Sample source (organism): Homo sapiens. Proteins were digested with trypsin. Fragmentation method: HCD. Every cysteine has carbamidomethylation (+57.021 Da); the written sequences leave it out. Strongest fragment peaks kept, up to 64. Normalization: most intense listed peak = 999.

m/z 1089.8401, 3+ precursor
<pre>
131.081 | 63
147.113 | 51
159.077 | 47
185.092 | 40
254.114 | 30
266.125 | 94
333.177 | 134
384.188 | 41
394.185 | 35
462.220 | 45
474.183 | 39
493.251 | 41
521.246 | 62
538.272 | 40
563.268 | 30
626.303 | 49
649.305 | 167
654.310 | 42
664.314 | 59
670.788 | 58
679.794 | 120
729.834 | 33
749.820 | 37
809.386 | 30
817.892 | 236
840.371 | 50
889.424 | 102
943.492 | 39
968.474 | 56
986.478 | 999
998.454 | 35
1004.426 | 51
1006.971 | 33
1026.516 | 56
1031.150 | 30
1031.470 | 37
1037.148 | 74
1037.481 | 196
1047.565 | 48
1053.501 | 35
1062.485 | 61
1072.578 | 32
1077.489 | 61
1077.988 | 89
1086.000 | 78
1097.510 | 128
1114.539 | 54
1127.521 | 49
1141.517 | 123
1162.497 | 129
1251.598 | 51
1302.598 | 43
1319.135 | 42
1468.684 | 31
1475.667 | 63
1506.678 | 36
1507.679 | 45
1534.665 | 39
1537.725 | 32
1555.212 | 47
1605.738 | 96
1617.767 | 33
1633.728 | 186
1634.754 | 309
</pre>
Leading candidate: SAPSSSDSATRDPSTSVPASGAHQPPQTTEGEK - 90%
PTMs: none; Calculated monoisotopic mass: 3266.4923 Da; Intensity explained: 68%; Source protein: Serine/threonine-protein phosphatase 6 regulatory subunit 1 (PPP6R1, Q9UPN7); Measured neutral mass: 3266.498 Da; Order taken from the database: S1-A2, P3-D12, P13-S16, A19-A22, P26-Q27, G31-E32
Matched peaks:
147.113  y1
333.177  y3
462.220  y4
563.268  y5
664.314  y6
889.424  y8
986.478  y9
1114.539  y10
1251.598  y11
626.303  y11^2
1537.725  y15
817.892  y16^2
1053.501  y21^2
1555.212  y31^2
1037.148  y31^3
159.077  b2
1162.497  b12
1534.665  b16
1633.728  b17
1077.489  b23^2
1141.517  b24^2
1302.598  b27^2
968.474  y9-H2O
1097.510  y10-NH3
809.386  y16-NH3^2
131.081  a2
1605.738  a17
185.092  int. PS
266.125  int. HQ
384.188  int. PASGA
394.185  int. GAHQ
474.183  int. PSSSD
521.246  int. PASGAH
654.310  int. PPQTTE
1037.481  y31^3 13C
1077.988  b23^2 13C